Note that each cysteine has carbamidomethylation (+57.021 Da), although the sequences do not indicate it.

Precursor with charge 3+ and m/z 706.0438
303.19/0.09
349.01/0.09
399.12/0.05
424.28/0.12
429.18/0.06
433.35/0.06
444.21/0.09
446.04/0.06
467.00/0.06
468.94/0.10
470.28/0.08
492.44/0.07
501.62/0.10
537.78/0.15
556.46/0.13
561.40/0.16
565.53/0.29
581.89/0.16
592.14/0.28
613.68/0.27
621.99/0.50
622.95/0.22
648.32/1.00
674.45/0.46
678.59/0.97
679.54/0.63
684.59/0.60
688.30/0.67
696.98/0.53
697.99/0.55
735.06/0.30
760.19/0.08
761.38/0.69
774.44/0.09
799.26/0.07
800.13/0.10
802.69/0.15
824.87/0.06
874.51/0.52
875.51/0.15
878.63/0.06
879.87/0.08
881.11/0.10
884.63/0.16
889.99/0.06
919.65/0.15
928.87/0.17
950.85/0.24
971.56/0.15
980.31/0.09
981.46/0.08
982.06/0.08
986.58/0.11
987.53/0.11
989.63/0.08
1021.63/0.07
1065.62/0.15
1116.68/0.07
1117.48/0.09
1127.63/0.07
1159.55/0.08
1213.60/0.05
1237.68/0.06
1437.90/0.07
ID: RKTM[Oxidation]QGEGPQLLLSEAVSR
Reliability: 99%
PTMs: oxidation on M4 | Elemental formula: C88H154N28O30S | Precursor mass error: -0.5 ppm | Backbone bonds with an ion: 8 of 18 | Source protein: Large proline-rich protein BAG6 (BAG6, P46379) | Location: 1051-1069 | Organism: Homo sapiens | Measured neutral mass: 2115.110 Da | Residues the ladder does not order: R1-E7, G8-P9, E15-A16, V17-R19
Labelled peaks: 648.32 (y6); 678.59 (b12++); 761.38 (y7); 874.51 (y8); 621.99 (b11++); 735.06 (b13++); 565.53 (b10++); 561.40 (y5); 875.51 (y8 isotope); 971.56 (b18++ or y18-H2O++); 556.46 (b10-H2O++ or b15-H2O+++); 424.28 (b7++); 987.53 (y9); 501.62 (b9++); 492.44 (b9-H2O++); 1437.90 (y14-H2O); 878.63 (b16++)

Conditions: This sample is of Homo sapiens origin. Experimental condition: strain: MCF-7; material: cells; extract: immunoprecipitate, in-gel trypsin digest. Peptides were produced with trypsin as the protease. Fragment masses are of low resolution, good to about 0.5 m/z.